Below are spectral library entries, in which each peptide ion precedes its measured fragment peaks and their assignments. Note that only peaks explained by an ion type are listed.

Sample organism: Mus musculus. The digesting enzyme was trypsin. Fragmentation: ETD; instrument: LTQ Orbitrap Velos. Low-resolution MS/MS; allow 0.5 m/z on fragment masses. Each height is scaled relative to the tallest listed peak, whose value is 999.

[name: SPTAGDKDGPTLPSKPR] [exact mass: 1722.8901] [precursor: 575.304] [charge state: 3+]
Mass  Intensity  ion
384.35  209  z3+
431.26  503  c5+
471.40  362  z4+
674.40  537  c7+
681.38  501  z6+
712.16  999  z14++
762.35  542  z15++
782.43  198  z7+
789.32  354  c8+
936.45  521  z9+
1044.42  739  c11+
1051.47  408  z10+
1179.88  194  z11+
1294.71  261  z12+
1341.57  396  c14+
1566.80  429  c16+
Conf.: almost certain